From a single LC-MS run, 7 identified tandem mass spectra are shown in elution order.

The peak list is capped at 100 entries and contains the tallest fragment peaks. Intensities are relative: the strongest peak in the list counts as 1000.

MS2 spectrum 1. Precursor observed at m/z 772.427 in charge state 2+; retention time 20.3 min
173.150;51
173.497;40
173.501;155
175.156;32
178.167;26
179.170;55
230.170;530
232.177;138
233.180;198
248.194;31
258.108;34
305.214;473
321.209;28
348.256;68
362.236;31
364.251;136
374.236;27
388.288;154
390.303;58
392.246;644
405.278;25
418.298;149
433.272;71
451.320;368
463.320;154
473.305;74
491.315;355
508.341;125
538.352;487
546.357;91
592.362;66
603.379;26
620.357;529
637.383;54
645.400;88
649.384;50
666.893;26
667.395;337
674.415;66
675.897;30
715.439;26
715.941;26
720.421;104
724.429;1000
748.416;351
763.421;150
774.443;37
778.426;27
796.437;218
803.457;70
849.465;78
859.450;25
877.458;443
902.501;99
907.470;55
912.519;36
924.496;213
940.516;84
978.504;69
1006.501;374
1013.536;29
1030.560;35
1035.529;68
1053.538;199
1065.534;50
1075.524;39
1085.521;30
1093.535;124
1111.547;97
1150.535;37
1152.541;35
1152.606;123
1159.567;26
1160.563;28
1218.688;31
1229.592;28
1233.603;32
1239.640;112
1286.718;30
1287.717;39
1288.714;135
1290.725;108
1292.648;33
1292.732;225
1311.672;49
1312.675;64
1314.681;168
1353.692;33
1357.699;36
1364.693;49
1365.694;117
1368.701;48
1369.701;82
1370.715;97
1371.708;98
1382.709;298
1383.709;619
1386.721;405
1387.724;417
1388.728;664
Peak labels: 451.320 y(1) | 538.352 y(2) | 667.395 y(3) | 796.437 y(4) | 924.496 y(5) | 1053.538 y(6) | 1152.606 y(7) | 392.246 b(1) | 491.315 b(2) | 620.357 b(3) | 748.416 b(4) | 877.458 b(5) | 1006.501 b(6) | 1093.535 b(7) | 649.384 y(3)-H2O | 778.426 y(4)-H2O | 907.470 y(5)-NH3 | 1035.529 y(6)-H2O | 473.305 b(2)-H2O | 859.450 b(5)-H2O | 1075.524 b(7)-H2O | 364.251 a(1) | 463.320 a(2) | 592.362 a(3) | 720.421 a(4) | 849.465 a(5) | 978.504 a(6) | 1065.534 a(7) | 763.421 precursor-H2O 2+ | 305.214 whole tag
ID: (+304.21)-SVEQEESK(+304.21)
Reliability: 99%
Also possible: -
Molecular formula: C53[13C]14H112N12[15N]4O24; Matched intensity: 44%; Observed mass: 1542.839 Da

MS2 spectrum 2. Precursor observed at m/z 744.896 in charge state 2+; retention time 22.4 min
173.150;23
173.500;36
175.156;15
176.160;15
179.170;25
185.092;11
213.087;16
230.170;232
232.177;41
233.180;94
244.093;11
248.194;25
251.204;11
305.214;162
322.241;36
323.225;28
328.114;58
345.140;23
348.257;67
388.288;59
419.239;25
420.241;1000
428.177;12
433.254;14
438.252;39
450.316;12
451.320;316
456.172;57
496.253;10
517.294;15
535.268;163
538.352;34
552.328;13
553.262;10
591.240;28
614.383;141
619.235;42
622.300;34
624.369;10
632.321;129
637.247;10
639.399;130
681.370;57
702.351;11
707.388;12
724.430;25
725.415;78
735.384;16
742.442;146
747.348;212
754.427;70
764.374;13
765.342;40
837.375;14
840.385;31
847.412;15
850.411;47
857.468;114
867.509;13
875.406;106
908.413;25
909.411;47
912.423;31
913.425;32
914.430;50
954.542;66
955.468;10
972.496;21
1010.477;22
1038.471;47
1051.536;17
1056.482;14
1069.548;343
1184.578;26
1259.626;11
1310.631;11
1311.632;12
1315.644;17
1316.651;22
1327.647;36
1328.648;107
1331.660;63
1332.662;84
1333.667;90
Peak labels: 451.320 y(1) | 614.383 y(2) | 742.442 y(3) | 857.468 y(4) | 972.496 y(5) | 1069.548 y(6) | 420.241 b(1) | 517.294 b(2) | 632.321 b(3) | 747.348 b(4) | 875.406 b(5) | 1038.471 b(6) | 724.430 y(3)-H2O | 725.415 y(3)-NH3 | 955.468 y(5)-NH3 | 1051.536 y(6)-H2O | 847.412 a(5) | 1010.477 a(6) | 185.092 internal PD-CO | 213.087 internal PD | 244.093 internal DQ | 328.114 internal PDD | 456.172 internal PDDQ | 619.235 internal PDDQY | 305.214 whole tag
ID: (+304.21)-DPDDQYK(+304.21)
Reliability: 99%
Also possible: -
Molecular formula: C53[13C]14H103N11[15N]4O22; Matched intensity: 57%; Observed mass: 1487.777 Da

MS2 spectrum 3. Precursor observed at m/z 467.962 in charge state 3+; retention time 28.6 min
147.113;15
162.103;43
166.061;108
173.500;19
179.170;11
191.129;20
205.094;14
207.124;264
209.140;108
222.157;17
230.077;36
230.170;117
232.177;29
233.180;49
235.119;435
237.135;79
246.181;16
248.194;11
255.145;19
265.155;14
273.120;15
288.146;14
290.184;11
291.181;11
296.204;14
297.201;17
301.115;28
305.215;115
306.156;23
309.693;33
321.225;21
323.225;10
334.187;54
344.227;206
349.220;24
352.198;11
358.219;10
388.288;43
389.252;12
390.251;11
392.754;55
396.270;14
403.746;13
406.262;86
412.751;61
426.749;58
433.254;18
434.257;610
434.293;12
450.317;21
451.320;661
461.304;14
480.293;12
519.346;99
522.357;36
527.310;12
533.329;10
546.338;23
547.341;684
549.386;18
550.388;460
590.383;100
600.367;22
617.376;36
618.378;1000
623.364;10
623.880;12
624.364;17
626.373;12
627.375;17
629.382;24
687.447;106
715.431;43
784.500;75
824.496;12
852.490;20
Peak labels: 451.320 y(1) | 550.388 y(2) | 687.447 y(3) | 344.227 y(3) 2+ | 784.500 y(4) | 392.754 y(4) 2+ | 434.257 b(1) | 547.341 b(2) | 618.378 b(3) | 715.431 b(4) | 852.490 b(5) | 426.749 b(5) 2+ | 434.293 y(1)-NH3 | 600.367 b(3)-H2O | 406.262 a(1) | 519.346 a(2) | 590.383 a(3) | 824.496 a(5) | 207.124 internal PH-CO | 209.140 internal HV-CO | 235.119 internal PH | 237.135 internal HV | 306.156 internal APH | 334.187 internal PHV | 305.215 whole tag
ID: (+304.21)-ELAPHVK(+304.21)
Reliability: 99%
Also possible: -
Molecular formula: C52[13C]14H110N12[15N]4O16; Matched intensity: 82%; Observed mass: 1400.864 Da

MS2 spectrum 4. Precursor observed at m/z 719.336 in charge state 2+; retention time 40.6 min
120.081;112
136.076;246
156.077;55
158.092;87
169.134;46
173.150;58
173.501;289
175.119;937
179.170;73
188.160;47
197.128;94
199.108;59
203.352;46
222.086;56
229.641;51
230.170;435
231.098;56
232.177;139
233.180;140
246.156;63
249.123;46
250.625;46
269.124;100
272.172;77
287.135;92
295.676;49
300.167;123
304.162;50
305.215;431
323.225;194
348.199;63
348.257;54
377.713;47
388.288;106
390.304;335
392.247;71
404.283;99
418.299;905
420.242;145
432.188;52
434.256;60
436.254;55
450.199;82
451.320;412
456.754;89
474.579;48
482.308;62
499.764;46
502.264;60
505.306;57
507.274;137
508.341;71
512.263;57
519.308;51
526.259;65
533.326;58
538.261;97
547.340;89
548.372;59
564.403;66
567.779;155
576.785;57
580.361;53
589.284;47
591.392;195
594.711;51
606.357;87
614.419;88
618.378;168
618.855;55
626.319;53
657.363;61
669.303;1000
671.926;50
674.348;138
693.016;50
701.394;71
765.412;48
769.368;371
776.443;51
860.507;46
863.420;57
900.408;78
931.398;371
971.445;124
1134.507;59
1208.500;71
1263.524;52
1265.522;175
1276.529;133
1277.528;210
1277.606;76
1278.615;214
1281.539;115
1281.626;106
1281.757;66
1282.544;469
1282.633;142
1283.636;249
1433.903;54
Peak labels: 175.119 y(1) | 304.162 y(2) | 538.261 y(4) | 669.303 y(5) | 931.398 y(7) | 392.247 b(1) | 507.274 b(2) | 769.368 b(4) | 900.408 b(5) | 971.445 b(6) | 1134.507 b(7) | 158.092 y(1)-NH3 | 287.135 y(2)-NH3 | 450.199 y(3)-NH3 | 120.081 F immonium | 136.076 Y immonium | 305.215 whole tag
ID: (+304.21)-SDFDMAYER
Reliability: 99%
Also possible: -
Molecular formula: C56[13C]7H93N13[15N]2O21S; Matched intensity: 32%; Observed mass: 1436.657 Da

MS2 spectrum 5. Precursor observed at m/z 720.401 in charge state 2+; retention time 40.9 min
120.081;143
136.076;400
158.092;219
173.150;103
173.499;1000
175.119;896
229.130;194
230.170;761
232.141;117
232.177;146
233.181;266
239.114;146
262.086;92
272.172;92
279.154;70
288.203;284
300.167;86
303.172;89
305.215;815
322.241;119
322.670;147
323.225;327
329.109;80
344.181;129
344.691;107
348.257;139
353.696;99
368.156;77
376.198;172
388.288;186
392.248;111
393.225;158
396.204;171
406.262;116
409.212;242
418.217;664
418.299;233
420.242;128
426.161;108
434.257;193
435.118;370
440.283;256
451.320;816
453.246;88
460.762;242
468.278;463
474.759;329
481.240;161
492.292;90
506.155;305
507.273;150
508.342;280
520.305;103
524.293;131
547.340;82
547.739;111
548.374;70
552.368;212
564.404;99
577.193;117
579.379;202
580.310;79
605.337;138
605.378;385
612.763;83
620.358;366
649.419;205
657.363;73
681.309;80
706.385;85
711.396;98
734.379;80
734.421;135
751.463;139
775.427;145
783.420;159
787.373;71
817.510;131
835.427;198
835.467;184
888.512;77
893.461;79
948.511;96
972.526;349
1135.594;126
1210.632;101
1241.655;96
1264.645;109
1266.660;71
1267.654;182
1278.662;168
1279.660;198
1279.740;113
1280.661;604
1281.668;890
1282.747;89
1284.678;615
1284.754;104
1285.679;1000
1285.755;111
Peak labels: 175.119 y(1) | 393.225 y(3) | 492.292 y(4) | 605.378 y(5) | 734.421 y(6) | 835.467 y(7) | 972.526 y(8) | 468.278 b(1) | 605.337 b(2) | 706.385 b(3) | 835.427 b(4) | 418.217 b(4) 2+ | 948.511 b(5) | 474.759 b(5) 2+ | 524.293 b(6) 2+ | 158.092 y(1)-NH3 | 229.130 y(2)-NH3 | 376.198 y(3)-NH3 | 409.212 b(4)-H2O 2+ | 440.283 a(1) | 711.396 precursor-H2O 2+ | 344.181 internal TEI | 368.156 internal HTE | 481.240 internal HTEI | 120.081 F immonium | 136.076 Y immonium | 305.215 whole tag
ID: (+304.21)-YHTEIVFAR
Reliability: 99%
Also possible: -
Molecular formula: C61[13C]7H103N15[15N]2O17; Matched intensity: 32%; Observed mass: 1438.787 Da

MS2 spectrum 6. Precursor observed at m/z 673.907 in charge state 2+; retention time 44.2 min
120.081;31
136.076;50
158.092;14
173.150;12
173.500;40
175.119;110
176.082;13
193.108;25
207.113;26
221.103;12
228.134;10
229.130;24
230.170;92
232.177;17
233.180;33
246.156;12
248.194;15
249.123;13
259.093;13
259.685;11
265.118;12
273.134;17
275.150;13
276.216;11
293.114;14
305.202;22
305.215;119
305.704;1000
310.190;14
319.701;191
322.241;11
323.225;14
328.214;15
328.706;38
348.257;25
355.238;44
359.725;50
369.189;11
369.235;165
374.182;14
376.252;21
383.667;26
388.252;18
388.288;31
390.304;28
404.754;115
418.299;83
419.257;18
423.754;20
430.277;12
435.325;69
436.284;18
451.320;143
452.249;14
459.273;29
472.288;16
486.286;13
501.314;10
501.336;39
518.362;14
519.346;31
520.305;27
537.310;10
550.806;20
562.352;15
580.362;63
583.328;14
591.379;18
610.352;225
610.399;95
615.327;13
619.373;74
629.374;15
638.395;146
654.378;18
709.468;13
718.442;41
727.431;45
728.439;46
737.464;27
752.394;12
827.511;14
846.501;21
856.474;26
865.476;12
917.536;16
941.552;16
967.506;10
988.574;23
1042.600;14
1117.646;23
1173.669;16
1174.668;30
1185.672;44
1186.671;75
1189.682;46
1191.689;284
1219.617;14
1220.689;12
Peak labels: 175.119 y(1) | 246.156 y(2) | 430.277 y(4) | 501.314 y(5) | 629.374 y(6) | 728.439 y(7) | 827.511 y(8) | 941.552 y(9) | 520.305 b(2) | 619.373 b(3) | 718.442 b(4) | 846.501 b(5) | 917.536 b(6) | 988.574 b(7) | 158.092 y(1)-NH3 | 229.130 y(2)-NH3 | 591.379 a(3) | 305.215 whole tag
ID: (+304.21)-TNVVQAAIAR
Reliability: 90%
Also possible: -
Molecular formula: C52[13C]7H104N16[15N]2O17; Matched intensity: 13%; Observed mass: 1345.799 Da

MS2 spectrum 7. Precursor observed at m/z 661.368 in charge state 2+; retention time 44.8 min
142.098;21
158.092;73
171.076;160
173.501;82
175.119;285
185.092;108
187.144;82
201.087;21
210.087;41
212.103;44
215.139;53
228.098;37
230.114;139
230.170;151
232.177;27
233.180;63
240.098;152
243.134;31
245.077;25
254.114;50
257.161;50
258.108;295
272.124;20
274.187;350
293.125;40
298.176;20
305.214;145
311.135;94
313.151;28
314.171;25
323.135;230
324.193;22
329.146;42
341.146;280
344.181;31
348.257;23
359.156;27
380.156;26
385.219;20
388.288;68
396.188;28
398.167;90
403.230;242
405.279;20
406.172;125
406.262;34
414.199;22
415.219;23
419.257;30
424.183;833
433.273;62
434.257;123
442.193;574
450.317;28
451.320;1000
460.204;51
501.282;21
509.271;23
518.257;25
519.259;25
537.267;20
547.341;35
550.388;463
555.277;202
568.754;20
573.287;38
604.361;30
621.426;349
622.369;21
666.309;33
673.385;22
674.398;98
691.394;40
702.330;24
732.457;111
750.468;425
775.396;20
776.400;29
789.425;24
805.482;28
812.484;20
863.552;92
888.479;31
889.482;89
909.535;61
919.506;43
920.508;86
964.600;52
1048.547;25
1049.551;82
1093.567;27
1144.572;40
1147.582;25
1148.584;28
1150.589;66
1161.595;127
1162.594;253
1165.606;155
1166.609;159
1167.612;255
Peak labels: 175.119 y(1) | 274.187 y(2) | 403.230 y(3) | 518.257 y(4) | 775.396 y(7) | 888.479 y(8) | 434.257 b(1) | 547.341 b(2) | 604.361 b(3) | 691.394 b(4) | 919.506 b(6) | 1048.547 b(7) | 158.092 y(1)-NH3 | 257.161 y(2)-NH3 | 385.219 y(3)-H2O | 673.385 b(4)-H2O | 406.262 a(1) | 305.214 whole tag
ID: (+304.21)-ELGSLDEVR
Reliability: 90%
Also possible: -
Molecular formula: C50[13C]7H97N13[15N]2O20; Matched intensity: 15%; Observed mass: 1320.721 Da

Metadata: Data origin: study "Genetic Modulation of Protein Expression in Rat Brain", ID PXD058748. The origin of the sample is Rattus norvegicus. Experimental condition: material: whole brain. Proteins were cut into peptides with trypsin. Acquisition: HCD on Orbitrap Fusion.